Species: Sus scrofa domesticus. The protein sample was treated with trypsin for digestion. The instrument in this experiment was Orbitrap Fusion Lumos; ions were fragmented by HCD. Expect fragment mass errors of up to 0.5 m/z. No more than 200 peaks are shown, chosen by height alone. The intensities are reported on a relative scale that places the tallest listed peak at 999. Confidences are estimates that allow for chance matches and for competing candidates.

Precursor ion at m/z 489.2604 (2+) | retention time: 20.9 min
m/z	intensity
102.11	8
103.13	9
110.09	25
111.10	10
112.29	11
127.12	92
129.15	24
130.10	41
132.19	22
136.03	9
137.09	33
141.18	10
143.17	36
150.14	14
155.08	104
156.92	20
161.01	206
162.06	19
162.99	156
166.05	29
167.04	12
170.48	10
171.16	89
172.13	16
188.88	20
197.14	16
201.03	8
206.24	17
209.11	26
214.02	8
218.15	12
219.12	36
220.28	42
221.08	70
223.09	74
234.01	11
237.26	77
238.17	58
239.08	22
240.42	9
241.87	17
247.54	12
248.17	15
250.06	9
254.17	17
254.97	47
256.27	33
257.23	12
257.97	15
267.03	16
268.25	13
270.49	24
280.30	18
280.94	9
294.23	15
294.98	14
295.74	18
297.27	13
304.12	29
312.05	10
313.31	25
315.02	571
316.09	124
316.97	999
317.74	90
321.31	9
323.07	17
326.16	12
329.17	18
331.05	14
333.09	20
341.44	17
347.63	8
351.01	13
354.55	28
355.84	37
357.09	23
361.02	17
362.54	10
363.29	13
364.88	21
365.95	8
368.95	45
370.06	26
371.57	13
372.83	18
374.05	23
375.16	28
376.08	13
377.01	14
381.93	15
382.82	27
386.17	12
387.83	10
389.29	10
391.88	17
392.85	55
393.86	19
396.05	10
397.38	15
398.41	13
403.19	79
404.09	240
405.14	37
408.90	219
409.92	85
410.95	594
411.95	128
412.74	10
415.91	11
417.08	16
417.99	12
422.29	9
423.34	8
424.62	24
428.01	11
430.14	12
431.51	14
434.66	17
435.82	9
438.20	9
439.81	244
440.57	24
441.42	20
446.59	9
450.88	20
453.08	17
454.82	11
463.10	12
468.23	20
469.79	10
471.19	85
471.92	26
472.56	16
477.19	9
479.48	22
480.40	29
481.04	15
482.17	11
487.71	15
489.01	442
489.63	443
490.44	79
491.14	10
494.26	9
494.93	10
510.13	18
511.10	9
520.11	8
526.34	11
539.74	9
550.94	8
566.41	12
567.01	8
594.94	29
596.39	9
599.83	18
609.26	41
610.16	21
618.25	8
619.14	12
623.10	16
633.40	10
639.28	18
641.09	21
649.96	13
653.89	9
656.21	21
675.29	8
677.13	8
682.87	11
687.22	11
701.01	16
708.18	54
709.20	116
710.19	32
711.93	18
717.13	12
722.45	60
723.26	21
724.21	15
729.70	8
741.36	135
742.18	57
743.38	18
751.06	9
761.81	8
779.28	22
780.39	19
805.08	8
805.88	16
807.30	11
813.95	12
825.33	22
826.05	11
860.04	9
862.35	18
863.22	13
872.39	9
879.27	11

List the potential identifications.
#1 VHENEITK[Label:13C(6)15N(2)] [near certain, 98%]

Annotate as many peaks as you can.
155.08	y1 +K[Label:13C(6)15N(2)]
256.27	y2 +T
741.36	y6
439.81	y7++ +H
237.26	b2 +VH
609.26	b5 +ENE
722.45	b6 +I
137.09	y1-H2O
219.12	b2-H2O
209.11	a2
110.09	immonium H
610.16	b5 isotope
742.18	y6 isotope

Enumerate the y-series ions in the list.
y1, y2, y6 and y7.

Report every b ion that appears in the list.
b2, b5 and b6.

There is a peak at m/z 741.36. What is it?
The peak at m/z 741.36 belongs to y6, i.e. the last 6 residues (ENEITK), charge 1+.